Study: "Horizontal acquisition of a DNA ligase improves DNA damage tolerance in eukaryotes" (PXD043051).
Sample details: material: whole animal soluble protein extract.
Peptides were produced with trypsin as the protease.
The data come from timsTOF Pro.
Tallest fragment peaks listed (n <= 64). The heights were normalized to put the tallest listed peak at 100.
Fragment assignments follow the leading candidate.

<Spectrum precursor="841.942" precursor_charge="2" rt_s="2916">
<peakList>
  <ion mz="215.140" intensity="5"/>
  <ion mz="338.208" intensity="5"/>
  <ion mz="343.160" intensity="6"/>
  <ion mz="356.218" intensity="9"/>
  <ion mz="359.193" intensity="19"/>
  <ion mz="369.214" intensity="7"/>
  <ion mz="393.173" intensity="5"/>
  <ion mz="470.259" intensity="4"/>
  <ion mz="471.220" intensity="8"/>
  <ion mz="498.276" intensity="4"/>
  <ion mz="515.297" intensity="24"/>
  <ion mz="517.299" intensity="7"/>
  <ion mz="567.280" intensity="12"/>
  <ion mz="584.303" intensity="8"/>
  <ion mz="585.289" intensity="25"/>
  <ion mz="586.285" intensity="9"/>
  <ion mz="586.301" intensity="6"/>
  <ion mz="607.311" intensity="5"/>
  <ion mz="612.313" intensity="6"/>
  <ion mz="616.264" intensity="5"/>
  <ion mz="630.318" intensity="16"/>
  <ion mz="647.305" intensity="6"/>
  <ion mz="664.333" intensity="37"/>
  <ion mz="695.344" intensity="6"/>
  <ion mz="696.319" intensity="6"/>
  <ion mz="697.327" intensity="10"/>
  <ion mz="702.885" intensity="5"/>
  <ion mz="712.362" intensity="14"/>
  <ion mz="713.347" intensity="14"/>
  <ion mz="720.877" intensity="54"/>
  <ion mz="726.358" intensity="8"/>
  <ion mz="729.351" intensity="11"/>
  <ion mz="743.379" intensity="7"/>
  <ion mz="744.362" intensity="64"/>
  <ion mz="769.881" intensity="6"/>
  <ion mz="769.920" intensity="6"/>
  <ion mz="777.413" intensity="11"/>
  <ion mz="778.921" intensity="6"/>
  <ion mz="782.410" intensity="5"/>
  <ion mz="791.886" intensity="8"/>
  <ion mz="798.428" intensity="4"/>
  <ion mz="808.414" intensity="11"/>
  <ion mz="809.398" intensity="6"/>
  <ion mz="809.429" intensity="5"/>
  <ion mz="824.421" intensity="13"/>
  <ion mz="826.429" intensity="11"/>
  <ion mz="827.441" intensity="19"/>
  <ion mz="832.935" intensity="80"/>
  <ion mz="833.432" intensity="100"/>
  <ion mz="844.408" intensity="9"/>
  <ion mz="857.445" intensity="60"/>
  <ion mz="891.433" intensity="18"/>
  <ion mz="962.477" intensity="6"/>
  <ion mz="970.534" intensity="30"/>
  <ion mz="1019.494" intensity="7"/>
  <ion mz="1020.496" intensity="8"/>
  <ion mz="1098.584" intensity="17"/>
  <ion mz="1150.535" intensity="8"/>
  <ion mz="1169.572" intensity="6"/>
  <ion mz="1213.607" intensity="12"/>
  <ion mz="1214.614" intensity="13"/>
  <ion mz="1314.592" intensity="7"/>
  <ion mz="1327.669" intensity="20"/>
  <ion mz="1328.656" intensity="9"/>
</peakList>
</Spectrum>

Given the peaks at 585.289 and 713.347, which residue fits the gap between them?
Measured gap 128.058 versus residue mass 128.059: a match to glutamine (Q).

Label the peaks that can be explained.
{"y3": 359.19, "y4": 515.30, "y5": 630.32, "y6": 744.36, "y7": 857.45, "y8": 970.53, "y9": 1098.58, "y10": 1213.61, "y10^2": 607.31, "y11": 1327.67, "y11^2": 664.33, "y12^2": 720.88, "y13^2": 777.41, "b3": 356.22, "b4": 470.26, "b5": 585.29, "b6": 713.35, "b7": 826.43, "y4-NH3": 498.28, "y5-H2O": 612.31, "y6-H2O": 726.36, "y12-NH3^2": 712.36, "b3-H2O": 338.21, "b5-H2O": 567.28, "b6-H2O": 695.34, "b6-NH3": 696.32, "b7-H2O": 808.41, "b7-NH3": 809.40, "a2": 215.14, "precursor-H2O^2": 832.94, "precursor-NH3^2": 833.43, "internal-LND": 343.16, "internal-LNDQ": 471.22, "y10+i": 1214.61}

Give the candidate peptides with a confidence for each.
ELLNDQLLNDRPDK - secure

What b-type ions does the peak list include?
b3, b4, b5, b6 and b7.

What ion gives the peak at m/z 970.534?
For m/z 970.534, the assignment is y8: the last 8 residues (LLNDRPDK), charge 1+.

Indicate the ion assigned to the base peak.
That's precursor-NH3^2 at m/z 833.432, in other words the whole peptide after loss of ammonia.

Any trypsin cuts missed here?
There are none.